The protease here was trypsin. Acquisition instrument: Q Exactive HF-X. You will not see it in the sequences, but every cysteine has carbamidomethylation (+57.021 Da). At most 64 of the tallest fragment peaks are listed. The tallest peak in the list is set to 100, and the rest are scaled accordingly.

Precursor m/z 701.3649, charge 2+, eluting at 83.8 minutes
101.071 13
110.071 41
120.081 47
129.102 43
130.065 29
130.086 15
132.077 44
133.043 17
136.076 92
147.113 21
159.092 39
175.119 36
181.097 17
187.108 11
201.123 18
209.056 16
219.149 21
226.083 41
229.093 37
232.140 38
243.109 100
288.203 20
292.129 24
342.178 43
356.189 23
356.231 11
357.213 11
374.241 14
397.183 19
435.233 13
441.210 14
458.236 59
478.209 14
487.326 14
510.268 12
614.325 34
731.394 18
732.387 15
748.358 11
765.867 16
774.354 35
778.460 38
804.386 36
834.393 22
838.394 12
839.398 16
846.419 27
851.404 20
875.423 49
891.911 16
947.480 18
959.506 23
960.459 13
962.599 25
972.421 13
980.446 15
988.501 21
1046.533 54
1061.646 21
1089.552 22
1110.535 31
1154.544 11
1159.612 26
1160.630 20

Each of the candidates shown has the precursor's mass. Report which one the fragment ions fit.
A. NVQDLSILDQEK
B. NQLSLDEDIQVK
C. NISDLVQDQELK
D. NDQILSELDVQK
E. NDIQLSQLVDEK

B, sequence NQLSLDEDIQVK. Matches (b and y ions) = 2 for A, 10 for B, 1 for C, 3 for D and 2 for E.

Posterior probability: 99%
What each peak is: 101.071 Q immonium, 129.102 y1-H2O, 130.086 y1-NH3, 147.113 y1, 226.083 b2-NH3, 243.109 b2, 356.189 b3, 356.231 y3-H2O, 357.213 y3-NH3, 374.241 y3, 487.326 y4, 731.394 y6, 846.419 y7, 959.506 y8, 1046.533 y9, 1159.612 y10